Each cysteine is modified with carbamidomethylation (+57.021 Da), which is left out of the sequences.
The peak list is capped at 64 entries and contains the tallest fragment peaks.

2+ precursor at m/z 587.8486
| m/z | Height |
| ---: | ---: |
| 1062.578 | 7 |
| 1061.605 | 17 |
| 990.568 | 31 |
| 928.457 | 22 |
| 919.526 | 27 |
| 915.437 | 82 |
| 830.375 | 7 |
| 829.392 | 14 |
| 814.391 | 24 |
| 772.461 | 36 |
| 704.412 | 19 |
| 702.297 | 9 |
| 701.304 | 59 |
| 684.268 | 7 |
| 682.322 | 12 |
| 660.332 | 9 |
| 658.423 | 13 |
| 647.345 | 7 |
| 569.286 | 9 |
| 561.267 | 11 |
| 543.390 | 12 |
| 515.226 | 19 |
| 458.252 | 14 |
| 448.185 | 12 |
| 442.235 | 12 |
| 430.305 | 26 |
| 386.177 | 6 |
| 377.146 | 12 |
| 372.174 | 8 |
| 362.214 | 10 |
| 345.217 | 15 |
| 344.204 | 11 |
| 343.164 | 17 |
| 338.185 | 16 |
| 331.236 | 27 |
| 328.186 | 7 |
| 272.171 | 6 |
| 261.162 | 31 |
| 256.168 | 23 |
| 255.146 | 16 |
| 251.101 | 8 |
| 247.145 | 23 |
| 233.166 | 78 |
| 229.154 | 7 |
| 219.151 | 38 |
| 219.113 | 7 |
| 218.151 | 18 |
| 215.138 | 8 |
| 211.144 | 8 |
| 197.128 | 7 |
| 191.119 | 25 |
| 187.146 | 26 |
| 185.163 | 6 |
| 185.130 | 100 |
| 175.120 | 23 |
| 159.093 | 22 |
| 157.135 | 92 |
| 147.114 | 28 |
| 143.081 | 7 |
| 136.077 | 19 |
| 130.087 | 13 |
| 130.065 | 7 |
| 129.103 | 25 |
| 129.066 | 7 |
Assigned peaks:
147.114	y(1)
218.151	y(2)
331.236	y(3)
430.305	y(4)
543.390	y(5)
658.423	y(6)
772.461	y(7)
919.526	y(8)
990.568	y(9)
1061.605	y(10)
185.130	b(2)
256.168	b(3)
129.103	y(1)-H2O
130.087	y(1)-NH3
157.135	a(2)
328.186	internal DIV
343.164	internal NDI
377.146	internal FND
442.235	internal NDIV
448.185	internal AFND
Peptide matches: {"LAAFNDIVLAK": "near certain, 99%"}
PTMs: none; Formula: C55H91N13O15; Calculated monoisotopic mass: 1173.6758 Da; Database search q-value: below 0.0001; Protein match: Serine protease K12H4.7 (A0A8R2QY60); Residues the ladder does not order: none

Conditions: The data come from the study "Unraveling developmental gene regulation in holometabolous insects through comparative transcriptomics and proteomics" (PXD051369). The sample was sourced from Bombyx mori. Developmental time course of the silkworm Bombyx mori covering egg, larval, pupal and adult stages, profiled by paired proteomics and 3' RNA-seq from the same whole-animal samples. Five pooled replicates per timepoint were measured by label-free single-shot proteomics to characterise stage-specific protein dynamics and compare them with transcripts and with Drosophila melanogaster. Sample details: material: whole animal; time: egg, freshly laid (white); stage: egg. Cleaved with trypsin. Mass spectrometer Orbitrap Exploris 480, fragmentation HCD.